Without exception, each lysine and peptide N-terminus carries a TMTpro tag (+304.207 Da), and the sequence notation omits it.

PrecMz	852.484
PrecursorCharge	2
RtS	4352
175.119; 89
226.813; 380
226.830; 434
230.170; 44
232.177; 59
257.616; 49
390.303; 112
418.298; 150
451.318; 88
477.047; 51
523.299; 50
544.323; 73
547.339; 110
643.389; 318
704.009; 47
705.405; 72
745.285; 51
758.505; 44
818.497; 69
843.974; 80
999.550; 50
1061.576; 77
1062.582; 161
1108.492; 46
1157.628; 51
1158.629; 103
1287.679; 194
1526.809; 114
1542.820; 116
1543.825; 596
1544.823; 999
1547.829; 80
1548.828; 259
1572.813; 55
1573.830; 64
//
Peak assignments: y6 = 643.389, b1 = 418.298, a1 = 390.303, b2 = 547.339, y1 = 175.119, parent-NH3^2 = 843.974, b7 = 1061.576, y5 = 544.323, b4 = 705.405, b5 = 818.497, y11 = 1157.628, y9 = 999.550
Top candidate: IEASLQDVGAQIR (0.99)
Mods: only the fixed ones
Chemical formula: C67[13C]7H127N19[15N]2O24
Calculated monoisotopic mass: 1702.9538 Da
Explained intensity: 23%
Backbone bonds with an ion: 7 of 12
Neutral mass: 1702.953 Da

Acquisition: The proteins underwent trypsin digestion. The instrument in this experiment was Orbitrap Fusion Lumos.